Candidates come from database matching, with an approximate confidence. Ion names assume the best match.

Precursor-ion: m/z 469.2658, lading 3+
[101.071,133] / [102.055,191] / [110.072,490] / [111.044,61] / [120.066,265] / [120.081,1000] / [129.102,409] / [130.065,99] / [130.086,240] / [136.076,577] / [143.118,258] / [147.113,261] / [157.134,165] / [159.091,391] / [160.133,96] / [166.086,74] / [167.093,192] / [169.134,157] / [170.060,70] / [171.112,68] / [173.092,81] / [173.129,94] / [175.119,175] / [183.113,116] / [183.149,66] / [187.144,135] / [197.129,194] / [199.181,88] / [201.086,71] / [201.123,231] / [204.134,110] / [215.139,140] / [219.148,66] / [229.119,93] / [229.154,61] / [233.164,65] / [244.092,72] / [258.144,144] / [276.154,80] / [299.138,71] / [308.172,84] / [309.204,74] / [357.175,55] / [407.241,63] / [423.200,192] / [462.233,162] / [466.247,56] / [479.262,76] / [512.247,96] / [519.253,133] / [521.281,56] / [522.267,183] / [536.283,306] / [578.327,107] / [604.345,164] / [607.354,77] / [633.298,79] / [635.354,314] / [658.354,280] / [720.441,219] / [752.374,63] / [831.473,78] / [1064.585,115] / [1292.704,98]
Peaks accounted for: immonium E 102.055; immonium H 110.072; y1-H2O 129.102; y1-NH3 130.086; y1 147.113; immonium W 159.091; a2 201.123; b2 229.119; y2-H2O 258.144; y2 276.154; int(LH(cam)V) 407.241; int(DLH(cam)) 423.200; y3 462.233; int(PVWE) 512.247; int(DLH(cam)V) 522.267; b4 536.283; a5 607.354; b5 635.354; y5 658.354; y8 1064.585; y10 1292.704
Sequences that fit:
1. LDLH(cam)VIPVWEK | 60%
2. (cam)-LDLHVIPVWEK | 10%
Localization is not certain.

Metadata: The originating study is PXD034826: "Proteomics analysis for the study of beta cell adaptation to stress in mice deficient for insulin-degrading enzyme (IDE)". The sample is from Mus musculus. Islets (~100 per mouse) lysed in RIPA, ethanol-precipitated, reduced/alkylated (TCEP/CAA), trypsin digested; nanoLC on 50 cm C18 column, 180 min gradient, Q Exactive Plus, top-10 data-dependent HCD, triplicate injections. The sample: strain: NOD; material: pancreatic islets. The enzyme used for digestion was trypsin. Where isotope peaks gave a fragment's charge, it was converted to its singly charged m/z.